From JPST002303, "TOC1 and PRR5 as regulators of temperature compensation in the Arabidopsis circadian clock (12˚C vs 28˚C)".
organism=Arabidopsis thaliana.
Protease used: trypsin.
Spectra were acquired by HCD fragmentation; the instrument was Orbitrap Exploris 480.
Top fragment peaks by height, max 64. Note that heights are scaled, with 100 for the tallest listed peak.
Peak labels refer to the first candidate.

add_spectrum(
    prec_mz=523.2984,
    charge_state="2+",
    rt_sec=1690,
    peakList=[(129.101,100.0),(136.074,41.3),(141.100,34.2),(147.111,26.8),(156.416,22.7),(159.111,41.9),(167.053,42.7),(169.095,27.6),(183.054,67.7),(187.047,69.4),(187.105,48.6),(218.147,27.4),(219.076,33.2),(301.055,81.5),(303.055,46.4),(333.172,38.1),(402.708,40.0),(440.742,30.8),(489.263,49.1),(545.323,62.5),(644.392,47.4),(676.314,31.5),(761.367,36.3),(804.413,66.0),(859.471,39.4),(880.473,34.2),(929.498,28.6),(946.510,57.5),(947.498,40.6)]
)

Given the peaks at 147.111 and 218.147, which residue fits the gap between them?
The two peaks differ by 71.036; this matches alanine (A), residue mass 71.037.

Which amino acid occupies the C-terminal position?
K (lysine).

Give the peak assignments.
147.111 is y1 +K, 218.147 is y2 +A, 333.172 is y3 +D, 545.323 is y5 +LV, 644.392 is y6 +V, 859.471 is y8 +SQ, 946.510 is y9 +S, 187.105 is b2 +VS, 129.101 is y1-H2O, 169.095 is b2-H2O, 159.111 is a2

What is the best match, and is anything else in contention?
{"VSSQVLVDAK": "confident"}

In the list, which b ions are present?
b2.